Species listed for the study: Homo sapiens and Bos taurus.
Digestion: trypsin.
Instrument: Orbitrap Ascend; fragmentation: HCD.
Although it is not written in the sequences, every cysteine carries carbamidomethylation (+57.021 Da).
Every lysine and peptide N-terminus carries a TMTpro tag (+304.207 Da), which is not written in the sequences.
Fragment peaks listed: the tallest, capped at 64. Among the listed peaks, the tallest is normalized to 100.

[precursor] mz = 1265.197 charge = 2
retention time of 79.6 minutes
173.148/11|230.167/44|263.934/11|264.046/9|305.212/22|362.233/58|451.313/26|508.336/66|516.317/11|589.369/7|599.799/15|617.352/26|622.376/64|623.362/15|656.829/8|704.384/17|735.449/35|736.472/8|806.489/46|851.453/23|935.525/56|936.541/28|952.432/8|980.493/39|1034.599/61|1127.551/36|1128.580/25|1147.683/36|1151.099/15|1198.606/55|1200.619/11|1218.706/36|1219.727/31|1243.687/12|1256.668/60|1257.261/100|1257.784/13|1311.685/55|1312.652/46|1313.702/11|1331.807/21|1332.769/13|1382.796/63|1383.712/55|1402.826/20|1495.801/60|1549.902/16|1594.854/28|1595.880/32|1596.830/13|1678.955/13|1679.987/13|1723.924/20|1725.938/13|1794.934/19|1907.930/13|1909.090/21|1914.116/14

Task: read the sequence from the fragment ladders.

The neutral mass calculated from the precursor m/z 1265.197 and charge 2+ is 2528.379 Da.

Stepping through the y ions from the C-terminus, beginning from water plus a proton (19.018):
y1 451.313: +432.295 = K(+304.21)
y2 508.336: +57.023 = G
y3 622.376: +114.040 = N
y4 735.449: +113.073 = L/I
y5 806.489: +71.040 = A
y6 935.525: +129.036 = E
y7 1034.599: +99.074 = V
y8 1147.683: +113.084 = L/I
y9 1218.706: +71.023 = A
y10 1331.807: +113.101 = L/I
y11 1402.826: +71.019 = A
y12 1549.902: +147.076 = F
y13 1678.955: +129.053 = E
Between the last y ion and the whole peptide (MH+): 850.43 = a gap of unknown composition

b series, read from the N-terminus, beginning at a proton (1.007):
b1 362.233: +361.226 = G with the terminal +304.21
b3 516.317: +154.084 = a gap that may be G + P (this step gives no order)
b4 617.352: +101.035 = T
b5 704.384: +87.032 = S
b6 851.453: +147.069 = F
b7 980.493: +129.040 = E
b8 1127.551: +147.058 = F
b9 1198.606: +71.055 = A
b10 1311.685: +113.079 = L/I
b12 1495.801: +184.116 = a gap that may be A + L/I (this step gives no order)
b13 1594.854: +99.053 = V
b15 1794.934: +200.080 = a gap that may be A + E (this step gives no order)

From these steps alone: G[154.084]TSFEFALALVEALNGK. Leu and Ile weigh the same, so both are written L.

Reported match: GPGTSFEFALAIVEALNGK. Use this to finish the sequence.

PG weighs 154.074, for the gap of 154.084.
Peptide mass: 2528.414 Da (calculated).

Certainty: very high
Marked peaks:
451.313	y1
508.336	y2
622.376	y3
735.449	y4
806.489	y5
935.525	y6
1034.599	y7
1147.683	y8
1218.706	y9
1331.807	y10
1402.826	y11
1549.902	y12
1678.955	y13
362.233	b1
516.317	b3
617.352	b4
704.384	b5
851.453	b6
980.493	b7
1127.551	b8
1198.606	b9
1311.685	b10
1495.801	b12
1594.854	b13
1723.924	b14
1794.934	b15
1256.668	precursor-17^2
305.212	cleaved tag